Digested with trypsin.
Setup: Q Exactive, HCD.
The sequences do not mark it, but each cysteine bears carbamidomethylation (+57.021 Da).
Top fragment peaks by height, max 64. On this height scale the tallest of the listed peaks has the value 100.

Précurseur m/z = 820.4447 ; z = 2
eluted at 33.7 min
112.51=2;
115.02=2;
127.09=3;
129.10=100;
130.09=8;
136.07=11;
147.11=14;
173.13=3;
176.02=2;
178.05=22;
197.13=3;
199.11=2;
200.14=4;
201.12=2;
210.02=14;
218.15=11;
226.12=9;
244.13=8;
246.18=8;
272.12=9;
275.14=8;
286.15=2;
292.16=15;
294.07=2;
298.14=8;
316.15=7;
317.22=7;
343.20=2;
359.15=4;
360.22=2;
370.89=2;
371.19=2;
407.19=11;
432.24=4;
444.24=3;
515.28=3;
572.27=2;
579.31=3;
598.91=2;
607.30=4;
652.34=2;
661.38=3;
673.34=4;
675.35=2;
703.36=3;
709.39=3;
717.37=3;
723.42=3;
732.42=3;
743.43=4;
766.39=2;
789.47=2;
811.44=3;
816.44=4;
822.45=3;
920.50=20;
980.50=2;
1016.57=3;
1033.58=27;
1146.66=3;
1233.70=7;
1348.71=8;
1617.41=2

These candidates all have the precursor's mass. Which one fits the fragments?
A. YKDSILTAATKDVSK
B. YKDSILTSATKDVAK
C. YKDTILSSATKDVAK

The peptide is YKDSILTSATKDVAK (B). Ion matches (b and y): 9 for A, 14 for B and 10 for C.

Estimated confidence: 0.99
Fragment assignments: y1-18 = 129.10 | y1-17 = 130.09 | imm. Y = 136.07 | y1 = 147.11 | y2-18 = 200.14 | y2-17 = 201.12 | y2 = 218.15 | b2-17 = 275.14 | b2 = 292.16 | internal-DSI-18 = 298.14 | internal-DSI = 316.15 | y3 = 317.22 | internal-KDV = 343.20 | b3 = 407.19 | y4 = 432.24 | internal-KDSI = 444.24 | a5 = 579.31 | b5 = 607.30 | y6 = 661.38 | b6-17 = 703.36 | y7 = 732.42 | precursor-18^2 = 811.44 | y9 = 920.50 | y10 = 1033.58 | y11 = 1146.66 | y12 = 1233.70 | y13 = 1348.71